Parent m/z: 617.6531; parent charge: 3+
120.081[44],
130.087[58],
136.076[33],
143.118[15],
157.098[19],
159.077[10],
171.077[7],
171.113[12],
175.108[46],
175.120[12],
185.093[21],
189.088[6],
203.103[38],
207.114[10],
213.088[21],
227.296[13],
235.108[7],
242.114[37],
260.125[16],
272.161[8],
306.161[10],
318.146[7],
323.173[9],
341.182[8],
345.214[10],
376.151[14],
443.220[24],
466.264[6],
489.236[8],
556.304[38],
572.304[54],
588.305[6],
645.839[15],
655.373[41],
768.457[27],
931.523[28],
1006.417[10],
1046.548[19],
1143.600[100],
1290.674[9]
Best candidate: TTGLTSFPDYLVLHMR
Chance of being right: 99%
PTMs: none
Calculated monoisotopic mass: 1849.9397 Da
Error: -1.2 ppm
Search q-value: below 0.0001
Annotated peaks:
immonium F: 120.081
immonium Y: 136.076
internal GL-CO: 143.118
internal TG: 159.077
internal TS-H2O: 171.077
internal GL: 171.113
a2: 175.108
y1: 175.120
b2-H2O: 185.093
internal TS: 189.088
b2: 203.103
internal SF-CO: 207.114
internal PD: 213.088
internal SF: 235.108
b3-H2O: 242.114
b3: 260.125
internal TGL: 272.161
y2: 306.161
internal PDY: 376.151
y3: 443.220
y7²⁺: 466.264
internal PDYL: 489.236
y4: 556.304
y9²⁺: 572.304
internal PDYLV: 588.305
y10²⁺: 645.839
y5: 655.373
y6: 768.457
y7: 931.523
y8: 1046.548
y9: 1143.600
y10: 1290.674

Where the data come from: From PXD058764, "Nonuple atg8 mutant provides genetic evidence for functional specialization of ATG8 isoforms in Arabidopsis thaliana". Sample species: Arabidopsis thaliana. Sample conditions: strain: Col-0; material: seedlings, 7-day-old; extract: streptavidin pull-down of biotinylated proteins, on-bead trypsin digest. The enzyme used for digestion was trypsin. MS2 spectra: HCD, acquired on Orbitrap Exploris 480.